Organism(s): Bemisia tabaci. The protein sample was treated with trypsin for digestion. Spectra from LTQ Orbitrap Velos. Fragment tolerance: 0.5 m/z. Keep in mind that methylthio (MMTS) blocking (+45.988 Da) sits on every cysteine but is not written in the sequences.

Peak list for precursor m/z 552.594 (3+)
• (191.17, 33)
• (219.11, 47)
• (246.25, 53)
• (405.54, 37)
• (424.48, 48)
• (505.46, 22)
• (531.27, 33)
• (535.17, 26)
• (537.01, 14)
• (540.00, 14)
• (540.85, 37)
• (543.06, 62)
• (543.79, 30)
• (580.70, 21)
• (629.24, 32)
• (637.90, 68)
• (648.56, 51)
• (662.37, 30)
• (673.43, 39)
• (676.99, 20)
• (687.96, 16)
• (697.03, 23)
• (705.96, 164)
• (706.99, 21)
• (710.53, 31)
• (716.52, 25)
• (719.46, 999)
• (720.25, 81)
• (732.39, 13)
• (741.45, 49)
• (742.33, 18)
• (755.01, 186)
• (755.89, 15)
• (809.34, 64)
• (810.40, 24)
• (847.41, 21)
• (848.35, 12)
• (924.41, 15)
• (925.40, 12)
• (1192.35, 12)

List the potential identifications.
FAYNVHDPSTYDVK
Reliability: very strong

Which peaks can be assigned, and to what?
191.17 = a2, 219.11 = b2, 246.25 = y2, 405.54 = y7^2+, 424.48 = b7^2+, 531.27 = y9^2+, 580.70 = y10^2+, 637.90 = y11^2+, 648.56 = b11^2+, 697.03 = b12-H2O^2+, 705.96 = b12^2+, 710.53 = y12-H2O^2+, 719.46 = y12^2+, 732.39 = b6, 755.01 = y13^2+, 809.34 = y7, 810.40 = y7 iso1, 847.41 = b7, 848.35 = b7 iso1, 924.41 = y8

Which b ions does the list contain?
b2, b6, b7, b11 and b12.

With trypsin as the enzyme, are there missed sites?
Zero missed sites.